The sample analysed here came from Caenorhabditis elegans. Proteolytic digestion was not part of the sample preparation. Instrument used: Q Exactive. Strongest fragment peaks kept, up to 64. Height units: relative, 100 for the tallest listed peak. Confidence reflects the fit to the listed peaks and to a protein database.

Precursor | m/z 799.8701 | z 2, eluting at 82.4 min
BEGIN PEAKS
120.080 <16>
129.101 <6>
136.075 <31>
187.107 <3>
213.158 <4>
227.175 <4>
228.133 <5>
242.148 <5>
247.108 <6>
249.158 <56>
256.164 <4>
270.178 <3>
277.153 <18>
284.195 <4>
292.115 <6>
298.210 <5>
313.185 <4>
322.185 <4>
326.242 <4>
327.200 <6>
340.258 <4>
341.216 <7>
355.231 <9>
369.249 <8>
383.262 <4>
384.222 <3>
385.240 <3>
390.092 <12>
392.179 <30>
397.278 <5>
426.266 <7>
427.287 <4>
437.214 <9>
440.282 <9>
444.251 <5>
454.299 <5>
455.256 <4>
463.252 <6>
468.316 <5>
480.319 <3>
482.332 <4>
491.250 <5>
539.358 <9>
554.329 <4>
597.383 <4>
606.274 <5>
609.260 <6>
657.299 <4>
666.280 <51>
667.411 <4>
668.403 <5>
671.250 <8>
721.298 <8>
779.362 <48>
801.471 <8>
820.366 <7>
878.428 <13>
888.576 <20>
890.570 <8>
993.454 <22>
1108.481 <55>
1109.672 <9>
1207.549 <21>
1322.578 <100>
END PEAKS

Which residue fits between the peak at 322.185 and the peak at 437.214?
The spacing of 115.029 matches aspartate (D), whose residue mass is 115.027.

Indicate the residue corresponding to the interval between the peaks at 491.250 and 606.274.
The step is 115.024; aspartate (D) has residue mass 115.027 and matches it.

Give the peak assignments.
322.185 y(2), 437.214 y(3), 609.260 y(5), 666.280 y(6), 779.362 y(7), 878.428 y(8), 993.454 y(9), 1108.481 y(10), 1207.549 y(11), 1322.578 y(12), 277.153 b(2), 392.179 b(3), 491.250 b(4), 606.274 b(5), 721.298 b(6), 820.366 b(7), 249.158 a(2), 463.252 a(4), 213.158 int(VI), 228.133 int(IGG), 270.178 int(VIG), 327.200 int(VIGG), 120.080 imm. F, 136.075 imm. Y

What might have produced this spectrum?
YIDVDDVIGGDDRF
P(correct): 0.99

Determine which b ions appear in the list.
b2, b3, b4, b5, b6 and b7.

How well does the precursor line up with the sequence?
The computed m/z is 799.8703; the error is therefore -0.2 ppm.